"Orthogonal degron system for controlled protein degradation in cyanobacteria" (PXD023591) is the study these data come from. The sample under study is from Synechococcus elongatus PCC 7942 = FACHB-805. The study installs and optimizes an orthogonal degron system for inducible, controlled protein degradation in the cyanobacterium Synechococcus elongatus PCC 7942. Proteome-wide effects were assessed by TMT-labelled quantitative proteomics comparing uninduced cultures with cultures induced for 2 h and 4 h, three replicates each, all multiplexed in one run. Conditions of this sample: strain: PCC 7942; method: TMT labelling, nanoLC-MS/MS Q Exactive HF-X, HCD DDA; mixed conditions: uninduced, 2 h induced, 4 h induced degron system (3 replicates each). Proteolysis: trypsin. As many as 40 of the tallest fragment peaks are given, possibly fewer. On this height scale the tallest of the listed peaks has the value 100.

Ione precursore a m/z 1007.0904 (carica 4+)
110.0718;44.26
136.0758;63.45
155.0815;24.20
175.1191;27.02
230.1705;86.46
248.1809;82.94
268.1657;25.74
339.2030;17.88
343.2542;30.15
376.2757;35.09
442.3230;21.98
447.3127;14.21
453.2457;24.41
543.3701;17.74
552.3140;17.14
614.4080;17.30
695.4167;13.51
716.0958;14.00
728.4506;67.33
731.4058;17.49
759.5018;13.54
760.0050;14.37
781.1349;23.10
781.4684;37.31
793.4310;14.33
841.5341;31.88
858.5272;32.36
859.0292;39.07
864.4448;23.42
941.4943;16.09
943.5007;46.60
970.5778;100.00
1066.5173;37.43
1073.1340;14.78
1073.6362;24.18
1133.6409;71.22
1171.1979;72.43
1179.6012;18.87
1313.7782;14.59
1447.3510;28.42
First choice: (tmt)-LVTANLEYPGLANVPVHLDFDK(tmt)NK(tmt)LEAK(tmt)
Est. probability: 0.90
PTMs: a TMT 6/10/11-plex tag on the N-terminus, a TMT 6/10/11-plex tag on K22, a TMT 6/10/11-plex tag on K24 and a TMT 6/10/11-plex tag on K28
Chemical formula: C174[13C]16H306N40[15N]4O50
Precursor mass error: +3.8 ppm
Matched intensity: 68%
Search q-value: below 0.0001
From protein: Small ribosomal subunit protein uS4 (rpsD, Q31N52)
Residues: 148-175
Protein's organism: Synechococcus elongatus
Observed mass: 4024.332 Da
Peak labels:
ion	m/z
y1	376.28
y2	447.31
y7^2+	759.50
y12^2+	1073.13
y14^2+	1171.20
y14^3+	781.13
b1	343.25
b2	442.32
b3	543.37
b4	614.41
b5	728.45
b6	841.53
b7	970.58
b8	1133.64
int PG	155.08
int PGL	268.17
int PGLA	339.20
int PGLAN	453.25
int PGLANV	552.31
imm(H)	110.07
imm(Y)	136.08
whole tag	230.17
y7^2+ M+1	760.01
y14^3+ M+1	781.47
y12^2+ M+1	1073.64